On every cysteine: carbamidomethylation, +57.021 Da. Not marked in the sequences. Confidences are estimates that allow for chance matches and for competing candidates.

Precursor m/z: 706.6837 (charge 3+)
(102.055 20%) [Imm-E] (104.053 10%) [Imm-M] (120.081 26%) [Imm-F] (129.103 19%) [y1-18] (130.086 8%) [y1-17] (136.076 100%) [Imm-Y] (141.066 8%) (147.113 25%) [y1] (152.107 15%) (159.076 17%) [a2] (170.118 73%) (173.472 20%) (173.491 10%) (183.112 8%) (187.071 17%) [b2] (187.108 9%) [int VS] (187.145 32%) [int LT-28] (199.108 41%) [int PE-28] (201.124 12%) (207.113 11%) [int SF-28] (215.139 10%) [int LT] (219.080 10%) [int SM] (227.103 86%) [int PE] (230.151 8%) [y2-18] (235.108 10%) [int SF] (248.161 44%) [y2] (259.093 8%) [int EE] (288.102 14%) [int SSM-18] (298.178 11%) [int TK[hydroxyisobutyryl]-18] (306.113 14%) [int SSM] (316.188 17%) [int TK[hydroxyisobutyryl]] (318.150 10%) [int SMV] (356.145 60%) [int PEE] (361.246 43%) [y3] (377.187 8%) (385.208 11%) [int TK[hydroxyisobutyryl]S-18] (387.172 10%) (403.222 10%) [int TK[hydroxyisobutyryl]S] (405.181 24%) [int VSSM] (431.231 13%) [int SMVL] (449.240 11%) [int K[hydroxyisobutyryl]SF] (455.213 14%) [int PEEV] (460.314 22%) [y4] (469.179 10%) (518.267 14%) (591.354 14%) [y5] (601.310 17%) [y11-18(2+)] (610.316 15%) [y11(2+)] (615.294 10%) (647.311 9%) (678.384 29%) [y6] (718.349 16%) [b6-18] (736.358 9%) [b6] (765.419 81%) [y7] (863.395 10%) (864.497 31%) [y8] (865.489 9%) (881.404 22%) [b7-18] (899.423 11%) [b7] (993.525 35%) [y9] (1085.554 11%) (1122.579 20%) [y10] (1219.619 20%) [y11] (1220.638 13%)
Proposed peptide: GETK[hydroxyisobutyryl]SFYPEEVSSMVLTK
Chance of being right: 85%
Could also be: anything else (prob. 15%)
Modified residues: hydroxyisobutyrylation on K4; Mass error: +2.6 ppm; Intensity explained: 82%; Cleavages seen: 13 of 17; Protein match: Heat shock cognate 71 kDa protein (Hspa8, P63017); Location: 109-126; Taxon: Mus musculus; Measured neutral mass: 2117.029 Da; Residues the ladder does not order: G1-E2, T3-F6

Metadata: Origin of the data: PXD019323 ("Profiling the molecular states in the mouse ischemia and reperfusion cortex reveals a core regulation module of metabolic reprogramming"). Biological source: Mus musculus. Digestion protease: trypsin. The measurements used Q Exactive Plus as the mass spectrometer and HCD for fragmentation.